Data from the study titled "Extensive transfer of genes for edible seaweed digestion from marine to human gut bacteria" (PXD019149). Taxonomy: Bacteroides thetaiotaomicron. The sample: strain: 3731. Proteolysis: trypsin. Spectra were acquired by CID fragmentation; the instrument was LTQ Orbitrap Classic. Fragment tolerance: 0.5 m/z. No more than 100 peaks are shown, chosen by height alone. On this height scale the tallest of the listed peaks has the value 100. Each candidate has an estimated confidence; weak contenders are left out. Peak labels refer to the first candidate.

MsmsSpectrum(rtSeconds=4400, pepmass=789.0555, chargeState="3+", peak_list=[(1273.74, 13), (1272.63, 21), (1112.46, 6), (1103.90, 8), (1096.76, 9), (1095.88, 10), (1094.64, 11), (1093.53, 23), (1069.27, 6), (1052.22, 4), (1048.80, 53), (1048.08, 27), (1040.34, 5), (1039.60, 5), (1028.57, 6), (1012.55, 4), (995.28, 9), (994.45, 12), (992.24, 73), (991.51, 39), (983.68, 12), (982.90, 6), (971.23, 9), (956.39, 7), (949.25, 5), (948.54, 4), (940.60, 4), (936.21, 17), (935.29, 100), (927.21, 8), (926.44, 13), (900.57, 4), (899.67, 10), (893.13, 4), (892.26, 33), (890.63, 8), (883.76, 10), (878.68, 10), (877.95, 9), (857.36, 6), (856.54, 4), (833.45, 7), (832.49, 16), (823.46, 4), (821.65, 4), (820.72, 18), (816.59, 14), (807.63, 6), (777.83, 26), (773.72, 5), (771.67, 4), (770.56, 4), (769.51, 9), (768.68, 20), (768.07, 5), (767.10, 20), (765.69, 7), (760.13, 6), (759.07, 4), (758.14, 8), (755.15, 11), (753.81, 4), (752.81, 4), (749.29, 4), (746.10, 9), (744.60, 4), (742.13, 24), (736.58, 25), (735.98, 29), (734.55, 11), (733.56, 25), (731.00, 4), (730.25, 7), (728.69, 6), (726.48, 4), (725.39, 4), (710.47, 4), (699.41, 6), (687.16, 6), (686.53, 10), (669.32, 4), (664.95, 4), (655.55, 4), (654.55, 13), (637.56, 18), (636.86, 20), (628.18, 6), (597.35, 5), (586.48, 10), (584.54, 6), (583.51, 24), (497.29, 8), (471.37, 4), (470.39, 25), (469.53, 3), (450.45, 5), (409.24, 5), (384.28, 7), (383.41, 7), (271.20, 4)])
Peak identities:
b3+: 271.20
y3+: 383.41
b4+: 384.28
y4+: 470.39
y4+ 13C: 471.37
b5+: 497.29
y5+: 583.51
y5+ 13C: 584.54
y11++: 636.86
y6+: 654.55
y6+ 13C: 655.55
y12++: 686.53
b7+: 726.48
y19+++: 742.13
y13++: 755.15
y7+: 768.68
y7+ 13C: 769.51
y14++: 820.72
b15++: 856.54
y15++: 877.95
b16++: 892.26
y8+: 899.67
y8+ 13C: 900.57
y16++: 935.29
y17++: 991.51
b9+: 994.45
b9+ 13C: 995.28
y9+: 1028.57
y18++: 1048.08
b10+: 1093.53
b10+ 13C: 1094.64
y11+: 1272.63
y11+ 13C: 1273.74
Best candidate: AAQLLNDMHVPFEMNALSAHR (prob. 0.99)
Mods: none | Elemental formula: C102H161N31O30S2 | Calculated monoisotopic mass: 2364.1467 Da | Matched intensity: 45% | Bond coverage: 16 of 20 | From protein: N5-carboxyaminoimidazole ribonucleotide mutase (purE, A0A679HST8) | Protein positions: 23-43 | Taxon: Bacteroides thetaiotaomicron | Precursor neutral mass: 2364.145 Da | Stretches of unproven order: P11-F12, A19-R21